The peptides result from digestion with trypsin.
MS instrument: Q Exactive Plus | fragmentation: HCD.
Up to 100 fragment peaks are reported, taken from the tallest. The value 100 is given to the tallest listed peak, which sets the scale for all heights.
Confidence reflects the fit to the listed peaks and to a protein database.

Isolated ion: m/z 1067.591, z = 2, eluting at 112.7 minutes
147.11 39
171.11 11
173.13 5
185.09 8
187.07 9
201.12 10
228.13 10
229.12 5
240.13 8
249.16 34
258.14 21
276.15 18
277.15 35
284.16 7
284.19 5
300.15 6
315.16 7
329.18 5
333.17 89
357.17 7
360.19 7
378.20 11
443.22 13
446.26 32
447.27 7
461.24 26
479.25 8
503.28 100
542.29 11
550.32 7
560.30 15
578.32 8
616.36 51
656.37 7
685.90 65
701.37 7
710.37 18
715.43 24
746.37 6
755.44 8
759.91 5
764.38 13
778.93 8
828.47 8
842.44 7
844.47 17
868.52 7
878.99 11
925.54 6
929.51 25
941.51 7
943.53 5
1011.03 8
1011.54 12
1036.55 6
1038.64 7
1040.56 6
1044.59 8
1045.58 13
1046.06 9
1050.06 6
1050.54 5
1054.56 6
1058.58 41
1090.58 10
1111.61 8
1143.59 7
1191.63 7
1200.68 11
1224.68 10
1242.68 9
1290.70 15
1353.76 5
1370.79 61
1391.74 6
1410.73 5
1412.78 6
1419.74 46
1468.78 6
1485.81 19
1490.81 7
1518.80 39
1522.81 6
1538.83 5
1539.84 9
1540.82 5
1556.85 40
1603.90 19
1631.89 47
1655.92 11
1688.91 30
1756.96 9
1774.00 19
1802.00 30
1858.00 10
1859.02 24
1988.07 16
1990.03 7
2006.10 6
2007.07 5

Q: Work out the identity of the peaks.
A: y1 at 147.11, y2 at 276.15, y3 at 333.17, y4 at 446.26, y5 at 503.28, y6 at 616.36, y7 at 715.43, y8 at 844.47, y9 at 943.53, y10 at 1044.59, y11 at 1200.68, y13 at 1370.79, y13(2+) at 685.90, y14 at 1485.81, y15 at 1556.85, y15(2+) at 778.93, y16 at 1655.92, y16(2+) at 828.47, y17 at 1756.96, y17(2+) at 878.99, y18 at 1858.00, y18(2+) at 929.51, y19(2+) at 1011.03, b2 at 277.15, b3 at 378.20, b4 at 479.25, b5 at 578.32, b7 at 764.38, b10 at 1090.58, b11 at 1191.63, b12 at 1290.70, b13 at 1419.74, b13(2+) at 710.37, b14 at 1518.80, b14(2+) at 759.91, b15 at 1631.89, b16 at 1688.91, b17 at 1802.00, b18 at 1859.02, b19 at 1988.07, y2-H2O at 258.14, y3-H2O at 315.16, y13-NH3 at 1353.76, y14-NH3 at 1468.78, y15-H2O at 1538.83, y15-NH3 at 1539.84, b3-H2O at 360.19, b4-H2O at 461.24, b5-H2O at 560.30, b7-H2O at 746.37, b13-H2O(2+) at 701.37, a2 at 249.16, a5 at 550.32, a13 at 1391.74, a14 at 1490.81, a15 at 1603.90, a17 at 1774.00, precursor-H2O(2+) at 1058.58, internal VA at 171.11, internal TV-CO at 173.13, internal AD at 187.07, internal TV at 201.12, internal GLG at 228.13, internal VE at 229.12, internal LGL at 284.19, internal LGE at 300.15, internal ADGL at 357.17, y19(2+)+i at 1011.54

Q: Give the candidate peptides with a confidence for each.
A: LYTTVADGLRTVEVLGLGEK (prob. 99%)